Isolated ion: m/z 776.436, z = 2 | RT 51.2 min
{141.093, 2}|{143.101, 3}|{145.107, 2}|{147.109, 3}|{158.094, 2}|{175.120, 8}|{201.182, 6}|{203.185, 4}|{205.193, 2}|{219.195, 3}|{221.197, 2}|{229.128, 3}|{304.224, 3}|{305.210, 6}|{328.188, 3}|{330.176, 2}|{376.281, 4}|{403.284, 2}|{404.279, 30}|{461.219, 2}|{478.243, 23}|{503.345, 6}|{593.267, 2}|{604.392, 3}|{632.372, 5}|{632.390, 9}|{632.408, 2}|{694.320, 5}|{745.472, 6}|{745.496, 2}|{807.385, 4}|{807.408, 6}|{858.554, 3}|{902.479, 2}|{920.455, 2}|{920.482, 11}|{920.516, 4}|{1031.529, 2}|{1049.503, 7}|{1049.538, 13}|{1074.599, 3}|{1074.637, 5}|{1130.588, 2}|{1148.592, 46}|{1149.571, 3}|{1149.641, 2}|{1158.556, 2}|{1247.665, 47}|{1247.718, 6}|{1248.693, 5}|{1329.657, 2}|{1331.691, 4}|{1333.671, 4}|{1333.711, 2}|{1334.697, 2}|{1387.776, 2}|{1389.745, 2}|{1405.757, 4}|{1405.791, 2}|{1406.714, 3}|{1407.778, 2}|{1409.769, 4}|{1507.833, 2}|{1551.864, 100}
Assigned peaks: 158.094 y1-NH3; 175.120 y1; 229.128 y2-NH3; 305.210 cleaved tag; 330.176 y3-NH3; 376.281 a1; 404.279 b1; 461.219 y4-NH3; 478.243 y4; 503.345 b2; 593.267 y5; 604.392 a3; 632.390 b3; 694.320 y6; 745.472 b4; 807.408 y7; 858.554 b5; 902.479 y8-H2O; 920.482 y8; 1031.529 y9-H2O; 1049.538 y9; 1074.637 b7; 1130.588 y10-H2O; 1148.592 y10; 1551.864 precursor
Best hit: (+304.21)-VVEILTDMTAR
ID confidence: 99%
Mods: an iTRAQ 8-plex tag on the N-terminus | Cleavages seen: 8 of 10 | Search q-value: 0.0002 | Taxon: Mus musculus | Observed mass: 1550.857 Da

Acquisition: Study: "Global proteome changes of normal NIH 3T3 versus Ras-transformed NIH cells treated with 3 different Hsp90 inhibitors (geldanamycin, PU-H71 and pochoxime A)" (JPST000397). The origin of the sample is Mus musculus. Recorded for this sample: material: cultured fibroblast cells; time: 24 h treatment; medium: DMEM with 10% fetal bovine serum; mixed in run: normal NIH-3T3 and Ras-transformed NIH-3T3 cells treated with vehicle (DMSO), geldanamycin, PU-H71 or pochoxime A. Digestion was done with trypsin. Instrument used: TripleTOF 5600.